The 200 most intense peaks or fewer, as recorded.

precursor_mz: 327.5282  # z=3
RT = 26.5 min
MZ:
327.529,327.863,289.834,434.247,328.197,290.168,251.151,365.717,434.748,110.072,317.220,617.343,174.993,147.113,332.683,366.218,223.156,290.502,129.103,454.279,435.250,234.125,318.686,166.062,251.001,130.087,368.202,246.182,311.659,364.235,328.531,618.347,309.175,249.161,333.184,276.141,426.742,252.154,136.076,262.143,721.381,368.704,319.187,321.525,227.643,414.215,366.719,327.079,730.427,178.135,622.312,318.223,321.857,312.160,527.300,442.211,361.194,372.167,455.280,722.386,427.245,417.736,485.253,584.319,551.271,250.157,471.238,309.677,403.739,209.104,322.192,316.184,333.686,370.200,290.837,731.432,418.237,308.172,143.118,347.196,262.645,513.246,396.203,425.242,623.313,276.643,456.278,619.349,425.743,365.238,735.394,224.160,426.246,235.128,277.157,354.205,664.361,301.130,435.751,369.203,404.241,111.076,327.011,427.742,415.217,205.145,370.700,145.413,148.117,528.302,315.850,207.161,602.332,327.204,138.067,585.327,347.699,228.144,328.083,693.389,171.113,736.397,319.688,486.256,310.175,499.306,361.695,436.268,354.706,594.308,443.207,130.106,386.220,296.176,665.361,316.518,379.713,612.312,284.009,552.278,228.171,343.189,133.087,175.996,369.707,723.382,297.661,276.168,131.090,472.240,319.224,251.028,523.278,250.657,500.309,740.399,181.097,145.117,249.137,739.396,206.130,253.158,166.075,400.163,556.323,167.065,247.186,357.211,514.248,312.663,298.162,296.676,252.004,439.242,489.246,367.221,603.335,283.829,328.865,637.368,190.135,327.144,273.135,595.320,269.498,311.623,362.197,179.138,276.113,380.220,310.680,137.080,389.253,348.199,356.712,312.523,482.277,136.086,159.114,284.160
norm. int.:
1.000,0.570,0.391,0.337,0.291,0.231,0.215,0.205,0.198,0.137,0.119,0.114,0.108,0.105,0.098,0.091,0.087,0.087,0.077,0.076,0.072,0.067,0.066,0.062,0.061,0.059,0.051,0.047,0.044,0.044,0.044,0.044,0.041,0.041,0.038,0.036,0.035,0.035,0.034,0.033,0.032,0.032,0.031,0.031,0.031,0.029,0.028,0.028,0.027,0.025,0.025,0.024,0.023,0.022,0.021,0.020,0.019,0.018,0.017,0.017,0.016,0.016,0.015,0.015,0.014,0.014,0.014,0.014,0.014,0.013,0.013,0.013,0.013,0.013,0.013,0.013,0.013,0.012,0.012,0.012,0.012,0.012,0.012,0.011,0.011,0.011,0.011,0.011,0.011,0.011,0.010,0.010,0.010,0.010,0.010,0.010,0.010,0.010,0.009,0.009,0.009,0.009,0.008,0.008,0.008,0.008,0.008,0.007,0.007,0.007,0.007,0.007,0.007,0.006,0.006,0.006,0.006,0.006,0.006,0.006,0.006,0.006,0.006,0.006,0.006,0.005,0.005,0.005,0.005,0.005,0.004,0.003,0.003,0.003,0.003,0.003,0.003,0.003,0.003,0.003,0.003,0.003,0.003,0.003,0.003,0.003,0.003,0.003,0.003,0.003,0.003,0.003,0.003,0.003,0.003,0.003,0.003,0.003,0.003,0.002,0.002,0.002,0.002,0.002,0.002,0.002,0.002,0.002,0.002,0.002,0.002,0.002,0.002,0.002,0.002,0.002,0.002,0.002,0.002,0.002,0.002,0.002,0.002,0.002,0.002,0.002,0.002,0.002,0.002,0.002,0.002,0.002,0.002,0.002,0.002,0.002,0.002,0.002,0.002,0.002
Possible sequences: {"LHIYHAVK": "99%"}
Modifications: none; Elemental formula: C47H73N13O10; Species: Homo sapiens; Residues the ladder does not order: none
Explained peaks:
y_1 147.113
y_2 246.182
y_3 317.220
y_3²⁺ 159.114
y_4 454.279
y_4²⁺ 227.643
y_5 617.343
y_5²⁺ 309.175
y_6 730.427
y_6²⁺ 365.717
y_7²⁺ 434.247
y_7³⁺ 289.834
b_2 251.151
b_3 364.235
b_4 527.300
b_5 664.361
b_5²⁺ 332.683
b_6 735.394
b_6²⁺ 368.202
b_7²⁺ 417.736
y_1-H2O 129.103
y_1-NH3 130.087
y_2-H2O 228.171
y_4-H2O 436.268
a_2 223.156
a_4 499.306
prec-H2O³⁺ 321.525
prec³⁺ 327.529
int AV-CO 143.118
int AV 171.113
int HA 209.104
int IY-CO 249.161
int YH-CO 273.135
int IY 277.157
int YH 301.130
int HAV 308.172
int YHA 372.167
int HIY 414.215
int YHAV 471.238
int IYHA 485.253
int HIYH 551.271
imm(H) 110.072
imm(Y) 136.076
imm(H)+i 111.076
y_1-H2O+i 130.106
y_1-NH3+i 131.090
imm(Y)+i 137.080
y_1+i 148.117
a_2+i 224.160
y_4²⁺+i 228.144
y_2+i 247.186
b_2+i 252.154
b_2+2i 253.158
y_7³⁺+i 290.168
y_7³⁺+2i 290.502
y_7³⁺+3i 290.837
y_5²⁺+i 309.677
y_5²⁺+2i 310.175
y_5²⁺+3i 310.680
y_3+i 318.223
y_3+2i 319.224
prec-H2O³⁺+i 321.857
prec-H2O³⁺+2i 322.192
prec³⁺+i 327.863
prec³⁺+2i 328.197
prec³⁺+3i 328.531
b_5²⁺+i 333.184
b_5²⁺+2i 333.686
b_3+i 365.238
y_6²⁺+i 366.218
y_6²⁺+2i 366.719
y_6²⁺+3i 367.221
b_6²⁺+i 368.704
b_6²⁺+2i 369.203
b_6²⁺+3i 369.707
int HIY+i 415.217
b_7²⁺+i 418.237
y_7²⁺+i 434.748
y_7²⁺+2i 435.250
y_7²⁺+3i 435.751
y_4+i 455.280
int YHAV+i 472.240
int IYHA+i 486.256
a_4+i 500.309
b_4+i 528.302
int HIYH+i 552.278
y_5+i 618.347
y_5+2i 619.349
b_5+i 665.361
y_6+i 731.432
b_6+i 736.397

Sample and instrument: Source species: Homo sapiens. Ion dissociation was performed by HCD.